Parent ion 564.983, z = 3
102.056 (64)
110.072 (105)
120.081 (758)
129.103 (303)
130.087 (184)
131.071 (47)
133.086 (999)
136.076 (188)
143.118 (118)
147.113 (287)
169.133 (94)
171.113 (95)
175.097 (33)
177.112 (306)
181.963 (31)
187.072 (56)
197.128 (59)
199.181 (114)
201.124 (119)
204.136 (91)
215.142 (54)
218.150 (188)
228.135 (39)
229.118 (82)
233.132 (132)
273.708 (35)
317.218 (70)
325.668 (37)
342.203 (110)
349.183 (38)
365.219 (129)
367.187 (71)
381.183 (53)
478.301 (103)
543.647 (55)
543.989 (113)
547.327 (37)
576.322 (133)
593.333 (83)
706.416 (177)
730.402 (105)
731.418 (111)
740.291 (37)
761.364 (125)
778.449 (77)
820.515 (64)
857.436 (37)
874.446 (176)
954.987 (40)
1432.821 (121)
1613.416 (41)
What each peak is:
mz,ion
147.113,y1
218.150,y2
365.219,y3
478.301,y4
593.333,y5
706.416,y6
1432.821,y12
761.364,b6
381.183,b6²⁺
874.446,b7
129.103,y1-H2O
130.087,y1-NH3
201.124,y2-NH3
197.128,b2-CH4SO
233.132,a2
342.203,ILD internal
120.081,immonium F
Peptide candidates: {"M[Oxidation]IDRTQLILDIFAK": 0.99}
Chemical formula: C76H129N19O22S | Monoisotopic mass: 1691.9280 Da | Bonds covered: 9 of 13 | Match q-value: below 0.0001 | Source protein: GTPase HflX (hflX, P94478) | Position in protein: 103-116 | Neutral mass: 1691.927 Da

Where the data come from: This sample is of Bacillus subtilis subsp. subtilis str. 168 origin. Recorded for this sample: strain: 168. Digestion enzyme: trypsin. Note that the instrument was Q Exactive.